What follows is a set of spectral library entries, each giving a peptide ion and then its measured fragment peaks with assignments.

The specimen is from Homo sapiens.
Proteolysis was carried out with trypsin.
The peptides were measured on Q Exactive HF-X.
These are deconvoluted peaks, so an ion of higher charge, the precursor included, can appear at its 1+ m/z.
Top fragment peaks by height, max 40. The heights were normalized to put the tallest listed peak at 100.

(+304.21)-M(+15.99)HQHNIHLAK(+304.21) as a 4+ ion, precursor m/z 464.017
110.072: 100 (immonium H)
210.087: 4
223.156: 4 (int. IH-CO)
230.170: 5
249.161: 4
251.150: 4 (int. IH)
252.109: 7 (int. HN)
281.161: 6
305.214: 9 (tag ion)
323.225: 7
365.194: 5 (int. HNI)
388.252: 9
451.320: 27 (y1)
452.252: 4 (b1)
471.301: 4
497.316: 4
522.358: 44 (y2)
525.311: 6 (b2-CH4SO)
542.338: 5
589.309: 5 (b2)
606.337: 5
635.442: 13 (y3)
653.370: 6 (b3-CH4SO)
717.369: 4 (b3)
762.434: 5
772.501: 8 (y4)
790.429: 5 (b4-CH4SO)
826.433: 5 (a4)
854.427: 7 (b4)
876.477: 5
904.471: 28 (b5-CH4SO)
940.476: 8 (a5)
968.470: 37 (b5)
989.562: 8
1017.556: 18 (b6-CH4SO)
1053.559: 11 (a6)
1081.554: 16 (b6)
1126.620: 11
1154.615: 7 (b7-CH4SO)
1190.618: 11
Match probability: 99%

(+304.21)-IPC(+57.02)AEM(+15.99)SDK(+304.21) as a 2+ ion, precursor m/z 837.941
110.072: 9
138.055: 32
141.103: 9
144.066: 7
168.066: 7
169.098: 10
175.119: 19
230.170: 28
233.180: 8
258.091: 7
274.690: 12
304.230: 7
305.214: 55 (tag ion)
323.225: 29
388.290: 10
390.304: 58 (a1)
418.299: 100 (b1)
451.321: 55 (y1)
458.171: 6 (int. PC(+57.02)AE)
548.374: 40
566.348: 10 (y2)
653.380: 12 (y3)
689.345: 8
716.463: 9
736.419: 14 (y4-CH4SO)
746.420: 7 (b4)
773.967: 8
936.500: 7 (y6-CH4SO)
1032.443: 7
1036.454: 11
1175.569: 6
1193.581: 76 (y8-CH4SO)
1257.580: 18 (y8)
1389.793: 8
1449.740: 10
1453.750: 21
1518.858: 6
1520.874: 11
1610.868: 17
1674.868: 7 (parent)
Match probability: 99%

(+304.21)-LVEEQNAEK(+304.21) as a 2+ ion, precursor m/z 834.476
173.150: 7
175.119: 10
209.969: 11
230.170: 54
232.177: 9
233.180: 16
285.108: 14
305.214: 50 (tag ion)
323.225: 18
348.256: 17
388.288: 20
390.304: 26 (a1)
418.299: 60 (b1)
445.274: 6
451.320: 100 (y1)
517.368: 30 (b2)
550.389: 26
580.364: 16 (y2)
605.326: 8
646.410: 27 (b3)
650.332: 10
651.401: 19 (y3)
721.369: 15
765.444: 19 (y4)
770.487: 16
775.454: 24 (b4)
816.481: 8
893.501: 11 (y5)
903.511: 18 (b5)
1017.554: 19 (b6)
1022.546: 12 (y6)
1088.592: 19 (b7)
1151.590: 12 (y7)
1213.562: 8
1217.636: 14 (b8)
1250.659: 10 (y8)
1489.794: 16
1494.806: 11
1506.810: 51
1511.827: 88
Match probability: 99%

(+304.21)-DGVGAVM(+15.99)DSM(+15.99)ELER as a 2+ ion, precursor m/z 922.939
175.119: 17 (y1)
230.170: 7
233.180: 3
305.214: 4 (tag ion)
417.246: 6 (y3)
420.242: 19 (b1)
451.320: 6
477.263: 5 (b2)
548.337: 11 (a3)
576.332: 10 (b3)
603.310: 5
633.354: 5 (b4)
704.391: 13 (b5)
716.358: 33 (y6-CH4SO)
775.465: 12 (a6)
780.356: 8 (y6)
803.459: 12 (b6)
831.385: 3 (y7-CH4SO)
914.422: 5 (parent-NH3^2+)
1001.523: 8 (b8-CH4SO)
1141.550: 9
1205.548: 4 (y11-CH4SO)
1297.640: 27
1361.638: 9 (y13-CH4SO)
1538.715: 5
1543.731: 3
1555.737: 35
1560.752: 44
1601.721: 4
1606.738: 4
1619.734: 13
1624.751: 17
1630.837: 10
1694.835: 4
1698.864: 5
1716.874: 100
1762.863: 5
1765.848: 7
1780.872: 43
1844.867: 6 (parent)
Match probability: 99%